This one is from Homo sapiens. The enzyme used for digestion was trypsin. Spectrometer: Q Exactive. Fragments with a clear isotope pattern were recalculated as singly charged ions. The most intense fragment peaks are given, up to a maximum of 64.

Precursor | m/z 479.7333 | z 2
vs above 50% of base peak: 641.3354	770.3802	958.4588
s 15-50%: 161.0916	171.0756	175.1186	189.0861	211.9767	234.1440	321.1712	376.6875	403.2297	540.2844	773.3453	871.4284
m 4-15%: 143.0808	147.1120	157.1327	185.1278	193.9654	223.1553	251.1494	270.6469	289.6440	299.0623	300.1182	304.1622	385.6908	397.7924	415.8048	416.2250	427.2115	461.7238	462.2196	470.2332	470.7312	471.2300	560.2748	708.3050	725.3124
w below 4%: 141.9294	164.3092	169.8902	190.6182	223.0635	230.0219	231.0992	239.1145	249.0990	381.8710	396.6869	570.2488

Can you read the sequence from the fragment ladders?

The uncharged mass of the precursor at m/z 479.7333 (2+) is 957.452 Da.

y series (read from the C-terminus; start 19.018, water plus a proton):
y1 175.1186: +156.1008 = R
y2 304.1622: +129.0436 = E
y3 403.2297: +99.0675 = V
y4 540.2844: +137.0547 = H
y5 641.3354: +101.0510 = T
y6 770.3802: +129.0448 = E
y7 871.4284: +101.0482 = T
From the final y ion to the full peptide (MH+): 87.03 = S

Answer: the peptide is STETHVER, with calculated mass 957.452 Da.

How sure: secure, 99%
Peaks accounted for: [(161.0916, "a2"), (171.0756, "b2-H2O"), (175.1186, "y1"), (189.0861, "b2"), (231.0992, "TE internal"), (239.1145, "TH internal"), (270.6469, "y4(2+)"), (300.1182, "b3-H2O"), (304.1622, "y2"), (321.1712, "y5(2+)"), (376.6875, "y6-H2O(2+)"), (385.6908, "y6(2+)"), (403.2297, "y3"), (427.2115, "y7-H2O(2+)"), (470.7312, "precursor-H2O(2+)"), (540.2844, "y4"), (641.3354, "y5"), (770.3802, "y6"), (871.4284, "y7"), (958.4588, "precursor")]